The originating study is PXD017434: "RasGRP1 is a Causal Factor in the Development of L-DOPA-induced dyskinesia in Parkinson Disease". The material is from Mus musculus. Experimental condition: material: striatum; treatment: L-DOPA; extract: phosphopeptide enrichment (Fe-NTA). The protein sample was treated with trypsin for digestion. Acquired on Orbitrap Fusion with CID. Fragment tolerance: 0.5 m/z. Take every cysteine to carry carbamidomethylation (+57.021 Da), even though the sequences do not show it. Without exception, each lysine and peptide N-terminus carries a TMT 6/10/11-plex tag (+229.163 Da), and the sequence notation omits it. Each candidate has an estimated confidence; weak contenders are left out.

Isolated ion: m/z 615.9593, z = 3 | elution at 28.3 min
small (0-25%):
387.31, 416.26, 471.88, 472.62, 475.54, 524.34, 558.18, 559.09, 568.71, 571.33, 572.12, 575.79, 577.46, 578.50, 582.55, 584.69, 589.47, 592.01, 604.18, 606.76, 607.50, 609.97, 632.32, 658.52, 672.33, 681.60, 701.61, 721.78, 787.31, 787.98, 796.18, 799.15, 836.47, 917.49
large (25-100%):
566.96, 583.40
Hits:
1. EKDTDS(ph)TGSPDR	0.65
2. EKDTDSTGS(ph)PDR	0.25
Protein: SH3-containing GRB2-like protein 3-interacting protein 1 (Sgip1, Q8VD37) | Protein's organism: Mus musculus | Measured neutral mass: 1844.856 Da
Identified fragments, taking the likeliest candidate:
583.40: p-H3PO4 3+
524.34: b(5) 2+
416.26: b(3) 2+
787.31: b(11)-H3PO4 2+
559.09: b(6)-H3PO4 2+
632.32: y(6)